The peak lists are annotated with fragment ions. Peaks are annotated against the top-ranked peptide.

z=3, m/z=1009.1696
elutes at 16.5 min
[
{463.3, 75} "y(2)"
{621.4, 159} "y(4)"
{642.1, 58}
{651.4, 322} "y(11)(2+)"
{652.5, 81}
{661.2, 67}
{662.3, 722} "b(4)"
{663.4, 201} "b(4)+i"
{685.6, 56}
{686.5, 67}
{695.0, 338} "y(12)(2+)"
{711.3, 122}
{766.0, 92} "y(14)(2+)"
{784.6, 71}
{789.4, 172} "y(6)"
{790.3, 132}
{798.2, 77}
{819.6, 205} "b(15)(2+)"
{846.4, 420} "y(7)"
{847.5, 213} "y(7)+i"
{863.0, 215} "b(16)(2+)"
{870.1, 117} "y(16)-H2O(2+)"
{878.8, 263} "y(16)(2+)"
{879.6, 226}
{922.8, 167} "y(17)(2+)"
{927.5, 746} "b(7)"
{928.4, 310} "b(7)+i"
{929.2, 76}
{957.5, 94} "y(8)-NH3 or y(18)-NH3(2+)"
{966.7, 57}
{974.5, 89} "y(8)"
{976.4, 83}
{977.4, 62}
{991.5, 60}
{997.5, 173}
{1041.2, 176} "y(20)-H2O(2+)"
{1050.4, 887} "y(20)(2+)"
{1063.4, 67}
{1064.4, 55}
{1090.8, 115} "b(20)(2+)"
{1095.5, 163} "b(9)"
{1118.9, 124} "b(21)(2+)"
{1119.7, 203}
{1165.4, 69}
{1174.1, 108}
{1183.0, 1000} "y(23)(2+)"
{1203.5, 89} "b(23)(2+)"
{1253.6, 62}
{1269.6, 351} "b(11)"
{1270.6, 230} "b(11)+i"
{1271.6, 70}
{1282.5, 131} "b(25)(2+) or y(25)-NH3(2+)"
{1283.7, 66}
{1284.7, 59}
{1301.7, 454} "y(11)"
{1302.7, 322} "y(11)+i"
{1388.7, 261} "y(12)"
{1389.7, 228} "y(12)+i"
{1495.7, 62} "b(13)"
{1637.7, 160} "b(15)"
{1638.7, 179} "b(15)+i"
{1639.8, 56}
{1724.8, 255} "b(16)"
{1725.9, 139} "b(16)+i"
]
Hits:
* [TMT6plex]-ESSEPPAPASSPEAASPTEQGPAGTSK[TMT6plex] - confident, 99%
PTMs: a TMT 6/10/11-plex tag on the N-terminus and a TMT 6/10/11-plex tag on K27; Precursor error: -2.0 ppm; Bond coverage: 13 of 26; Neutral mass: 3024.487 Da; Order not shown by the fragments: E1-E4, P5-A7, P8-A9, P12-E13, P17-E19, P22-A23, G24-T25, S26-K27

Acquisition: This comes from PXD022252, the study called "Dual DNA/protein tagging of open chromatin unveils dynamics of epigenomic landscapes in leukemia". Taxon: Homo sapiens. Digest: trypsin. The measurements used LTQ Orbitrap as the mass spectrometer and CID for fragmentation. Fragment tolerance: 0.5 m/z.